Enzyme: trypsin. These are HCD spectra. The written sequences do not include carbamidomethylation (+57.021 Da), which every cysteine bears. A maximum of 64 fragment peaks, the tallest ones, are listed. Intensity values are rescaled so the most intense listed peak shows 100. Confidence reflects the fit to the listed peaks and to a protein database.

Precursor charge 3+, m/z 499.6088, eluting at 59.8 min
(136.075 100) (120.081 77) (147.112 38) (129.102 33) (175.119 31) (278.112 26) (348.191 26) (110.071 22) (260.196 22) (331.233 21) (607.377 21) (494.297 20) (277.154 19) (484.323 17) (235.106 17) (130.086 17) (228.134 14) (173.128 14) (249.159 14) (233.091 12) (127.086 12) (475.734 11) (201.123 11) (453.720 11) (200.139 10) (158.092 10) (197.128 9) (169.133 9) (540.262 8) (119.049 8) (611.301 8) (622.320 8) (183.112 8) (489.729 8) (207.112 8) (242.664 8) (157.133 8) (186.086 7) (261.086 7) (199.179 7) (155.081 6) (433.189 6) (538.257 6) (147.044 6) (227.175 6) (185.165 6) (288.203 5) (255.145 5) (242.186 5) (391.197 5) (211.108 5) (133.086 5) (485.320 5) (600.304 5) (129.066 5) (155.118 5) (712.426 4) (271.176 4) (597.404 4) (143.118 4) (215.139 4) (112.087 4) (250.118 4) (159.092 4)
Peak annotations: 147.112: y1 +K; 260.196: y2 +L; 331.233: y3 +A; 494.297: y4 +Y; 607.377: y5 +I; 278.112: b2 +YN; 391.197: b3 +L; 129.102: y1-H2O; 130.086: y1-NH3; 242.186: y2-H2O; 261.086: b2-NH3; 250.118: a2; 348.191: internal IYA; 136.075: Imm-Y
Top hit: YNLNANSIIYALK (50%); or YNLNANSILYALK (50%)
Leucine and isoleucine cannot be told apart here.